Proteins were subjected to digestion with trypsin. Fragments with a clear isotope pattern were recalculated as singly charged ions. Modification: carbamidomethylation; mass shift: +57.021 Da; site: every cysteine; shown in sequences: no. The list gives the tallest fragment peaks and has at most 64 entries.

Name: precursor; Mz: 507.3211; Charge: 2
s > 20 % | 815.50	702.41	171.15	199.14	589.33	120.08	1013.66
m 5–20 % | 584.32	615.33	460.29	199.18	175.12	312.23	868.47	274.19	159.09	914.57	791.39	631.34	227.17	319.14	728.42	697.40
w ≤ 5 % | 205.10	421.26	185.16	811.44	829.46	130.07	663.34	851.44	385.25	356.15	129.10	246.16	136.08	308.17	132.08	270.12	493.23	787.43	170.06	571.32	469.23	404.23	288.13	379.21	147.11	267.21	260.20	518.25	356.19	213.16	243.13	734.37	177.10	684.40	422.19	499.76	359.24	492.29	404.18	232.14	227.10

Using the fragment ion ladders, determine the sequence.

The precursor ion at m/z 507.3211 carries charge 2+, so its neutral mass is 1012.628 Da.

Start at 19.018 (water plus a proton) and follow the y series from the C-terminus:
y1 175.12: +156.10 = R
y2 246.16: +71.04 = A
y3 359.24: +113.08 = L/I
y4 460.29: +101.05 = T
y5 589.33: +129.04 = E
y6 702.41: +113.08 = L/I
y7 815.50: +113.09 = L/I
y8 914.57: +99.07 = V
Interval from the last y ion to the full peptide (MH+): 99.06 = V

From a start of one proton (1.007), the b ions read from the N-terminal end:
b2 199.14: +198.13 = possibly V + V
b3 312.23: +113.09 = L/I

The matched peptide is VVILETLAR, calculated mass 1012.628 Da. Caveat: nothing in these steps tells L from I.

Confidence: 0.99
Marked peaks: a2 = 171.15; y1 = 175.12; internal-VI-CO = 185.16; b2 = 199.14; internal-IL-CO = 199.18; internal-VI = 213.16; internal-IL = 227.17; internal-LE = 243.13; y2 = 246.16; b3 = 312.23; y3 = 359.24; y4 = 460.29; y5-H2O = 571.32; y5 = 589.33; y6-H2O = 684.40; y6 = 702.41; y7 = 815.50; y8 = 914.57